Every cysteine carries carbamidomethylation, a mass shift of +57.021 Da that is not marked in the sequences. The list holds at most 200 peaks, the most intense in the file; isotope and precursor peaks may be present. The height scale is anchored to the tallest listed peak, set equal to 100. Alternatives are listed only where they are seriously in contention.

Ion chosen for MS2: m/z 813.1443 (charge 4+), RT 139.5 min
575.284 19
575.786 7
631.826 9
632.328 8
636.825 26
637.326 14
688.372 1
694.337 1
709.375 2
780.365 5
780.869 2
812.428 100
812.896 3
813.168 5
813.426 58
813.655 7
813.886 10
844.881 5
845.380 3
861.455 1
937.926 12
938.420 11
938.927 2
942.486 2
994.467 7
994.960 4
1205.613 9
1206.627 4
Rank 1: HLEERGDQLAIIWEGDDPSEHRNITYR (prob. 0.90)
Mods: none
Mass error: -3.6 ppm
Explained intensity: 42%
Backbone bonds with an ion: 7 of 26
Source protein: Acetyl-coenzyme A synthetase 1 (acsA1, Q88EH6)
Residues: 85-111
Order not fixed by the main ion series: H1-A10, G15-D16, P18-R27
Fragment annotation:
636.83	y10(2+)
694.34	y11(2+)
780.37	y13(2+)
844.88	y14(2+)
937.93	y15(2+)
994.47	y16(2+)
575.28	b10(2+)
631.83	b11(2+)
688.37	b12(2+)
942.49	y7-NH3
575.79	b10(2+) 13C
632.33	b11(2+) 13C
637.33	y10(2+) 13C
780.87	y13(2+) 13C
845.38	y14(2+) 13C
938.42	y15(2+) 13C
938.93	y15(2+) 13C2
994.96	y16(2+) 13C

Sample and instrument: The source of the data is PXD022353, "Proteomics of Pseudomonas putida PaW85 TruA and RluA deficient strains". Sample organism: Pseudomonas putida KT2440. Sample conditions: strain: PaW85 (KT2440 isogenic); material: whole cells; genotype: wild type; medium: M9 glucose + casamino acids; time: mid-log phase. The protease here was trypsin. Data were collected on LTQ Orbitrap XL.